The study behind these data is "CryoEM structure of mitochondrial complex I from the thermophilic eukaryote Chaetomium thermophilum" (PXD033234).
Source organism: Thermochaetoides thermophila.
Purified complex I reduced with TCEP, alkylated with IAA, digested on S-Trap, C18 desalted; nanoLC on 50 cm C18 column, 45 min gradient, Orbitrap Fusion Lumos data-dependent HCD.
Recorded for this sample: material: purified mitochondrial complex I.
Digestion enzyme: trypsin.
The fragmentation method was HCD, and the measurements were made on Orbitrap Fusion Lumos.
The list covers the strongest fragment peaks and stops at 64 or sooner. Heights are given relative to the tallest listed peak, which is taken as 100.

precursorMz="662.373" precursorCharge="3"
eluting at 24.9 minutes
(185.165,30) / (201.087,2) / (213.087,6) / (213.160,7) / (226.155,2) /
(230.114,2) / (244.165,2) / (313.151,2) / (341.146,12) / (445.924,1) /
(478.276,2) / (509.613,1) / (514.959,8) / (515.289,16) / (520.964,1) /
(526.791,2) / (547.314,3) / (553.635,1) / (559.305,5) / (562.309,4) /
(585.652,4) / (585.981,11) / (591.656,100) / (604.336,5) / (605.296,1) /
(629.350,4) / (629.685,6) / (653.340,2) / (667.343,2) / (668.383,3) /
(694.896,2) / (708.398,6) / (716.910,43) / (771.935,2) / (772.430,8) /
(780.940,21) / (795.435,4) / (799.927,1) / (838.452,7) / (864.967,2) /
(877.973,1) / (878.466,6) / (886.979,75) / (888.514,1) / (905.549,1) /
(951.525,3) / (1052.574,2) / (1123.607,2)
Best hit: VIPDQPKNSTPVHLRQR, almost certain, 99%
PTMs: none
Calculated mass: 1984.0966 Da
Bond coverage: 9 of 16
Source protein: NADH-ubiquinone oxidoreductase (CTHT_0010950, G0S0R3)
Location: 132-148
Measured neutral mass: 1984.097 Da
Residues the ladder does not order: S9-T10, P11-R17
Interpreted peaks: 905.549: y7, 547.314: y9 2+, 604.336: y10 2+, 668.383: y11 2+, 716.910: y12 2+, 780.940: y13 2+, 838.452: y14 2+, 559.305: y14 3+, 886.979: y15 2+, 591.656: y15 3+, 629.350: y16 3+, 213.160: b2, 888.514: y7-NH3, 708.398: y12-NH3 2+, 771.935: y13-H2O 2+, 772.430: y13-NH3 2+, 877.973: y15-H2O 2+, 878.466: y15-NH3 2+, 185.165: a2, 213.087: int PD, 226.155: int PK, 341.146: int PDQ, 629.685: y16 3+ isotope